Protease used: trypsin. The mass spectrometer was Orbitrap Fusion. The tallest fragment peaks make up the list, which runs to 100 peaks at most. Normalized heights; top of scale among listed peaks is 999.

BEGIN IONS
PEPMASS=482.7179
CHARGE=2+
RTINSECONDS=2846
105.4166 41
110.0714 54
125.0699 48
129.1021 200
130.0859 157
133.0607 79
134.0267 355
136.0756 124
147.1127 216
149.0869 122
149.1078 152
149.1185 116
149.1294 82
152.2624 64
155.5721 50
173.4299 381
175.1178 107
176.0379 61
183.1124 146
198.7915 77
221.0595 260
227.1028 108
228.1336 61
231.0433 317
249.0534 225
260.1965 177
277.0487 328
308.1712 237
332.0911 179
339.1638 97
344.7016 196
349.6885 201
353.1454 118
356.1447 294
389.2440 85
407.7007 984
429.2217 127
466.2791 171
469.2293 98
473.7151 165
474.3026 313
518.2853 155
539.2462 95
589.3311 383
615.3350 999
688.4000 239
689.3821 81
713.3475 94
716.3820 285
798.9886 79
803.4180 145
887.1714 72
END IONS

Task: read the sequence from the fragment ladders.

For precursor m/z 482.7179 and charge 2+: neutral mass 963.421 Da.

y-ion ladder, read starting at the C-terminus, from H2O plus a proton (19.018):
y1 147.1127: +128.0949 = K
y2 260.1965: +113.0838 = L/I
y3 389.2440: +129.0475 = E
y4 518.2853: +129.0413 = E
y5 615.3350: +97.0497 = P
y6 716.3820: +101.0470 = T
y7 803.4180: +87.0360 = S
Beyond the last y ion, up to the whole peptide (MH+): 161.01 = C(+58.01)

The peptide assignment is C(+58.01)STPEEIK, for which the calculated mass is 963.422 Da. The masses do not tell L from I, so that choice is not read from the ladders.

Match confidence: 99%
Fragment assignments: 147.1127: y1; 260.1965: y2; 389.2440: y3; 518.2853: y4; 615.3350: y5; 308.1712: y5^2+; 716.3820: y6; 803.4180: y7; 249.0534: b2; 129.1021: y1-H2O; 130.0859: y1-NH3; 349.6885: y6-H2O^2+; 231.0433: b2-H2O; 332.0911: b3-H2O; 134.0267: a1; 221.0595: a2; 473.7151: parent-H2O^2+; 227.1028: internal PE; 356.1447: internal PEE; 469.2293: internal PEEI